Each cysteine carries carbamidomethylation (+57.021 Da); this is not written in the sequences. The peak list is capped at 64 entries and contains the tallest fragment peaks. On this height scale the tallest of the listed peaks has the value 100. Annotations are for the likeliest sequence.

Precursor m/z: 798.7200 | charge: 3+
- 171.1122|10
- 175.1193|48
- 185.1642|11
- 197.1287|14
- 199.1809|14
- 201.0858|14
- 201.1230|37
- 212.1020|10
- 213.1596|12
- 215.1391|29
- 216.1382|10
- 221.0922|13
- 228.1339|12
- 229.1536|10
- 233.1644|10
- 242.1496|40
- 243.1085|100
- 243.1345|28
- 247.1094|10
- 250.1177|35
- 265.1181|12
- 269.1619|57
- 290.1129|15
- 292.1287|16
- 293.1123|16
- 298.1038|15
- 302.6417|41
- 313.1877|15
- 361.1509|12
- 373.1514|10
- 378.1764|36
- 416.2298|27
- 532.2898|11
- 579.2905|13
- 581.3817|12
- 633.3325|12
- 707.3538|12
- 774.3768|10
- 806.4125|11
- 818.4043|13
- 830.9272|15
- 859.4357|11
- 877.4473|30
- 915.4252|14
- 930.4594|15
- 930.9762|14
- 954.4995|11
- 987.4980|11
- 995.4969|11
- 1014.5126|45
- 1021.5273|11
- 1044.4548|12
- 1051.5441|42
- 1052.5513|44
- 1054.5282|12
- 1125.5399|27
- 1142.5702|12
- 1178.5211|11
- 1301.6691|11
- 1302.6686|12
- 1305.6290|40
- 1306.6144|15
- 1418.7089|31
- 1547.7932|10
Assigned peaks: 269.1619 -> y2 +LH, 416.2298 -> y3 +F, 579.2905 -> y4 +Y, 707.3538 -> y5 +Q, 806.4125 -> y6 +V, 877.4473 -> y7 +A, 1014.5126 -> y8 +H, 1142.5702 -> y9 +Q, 1305.6290 -> y10 +Y, 1418.7089 -> y11 +L, 930.4594 -> y15++, 243.1085 -> b3 +AGN, 1125.5399 -> y9-NH3, 313.1877 -> internal-ALQ
Best candidate: AGNYEEALQLYQHAVQYFLH
Confidence: firm, 99%
Elemental formula: C111H156N28O32 | Bond coverage: 12 of 19 | Species: Homo sapiens | Precursor neutral mass: 2393.138 Da | Stretches of unproven order: A1-N3, Y4-E5, E6-Q9, L19-H20

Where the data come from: The sample was sourced from Homo sapiens. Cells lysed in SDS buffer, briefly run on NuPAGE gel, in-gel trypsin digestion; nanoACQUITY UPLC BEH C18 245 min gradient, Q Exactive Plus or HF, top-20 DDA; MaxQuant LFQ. Conditions of this sample: strain: OVISE; material: cultured cells; genotype: ARID1A mutant with tet-inducible wild-type ARID1A; treatment: doxycycline (ARID1A induction); dose: 1 µg/ml; time: 96 h; medium: RPMI 1640 with 10% fetal calf serum. Fragmentation mode: HCD.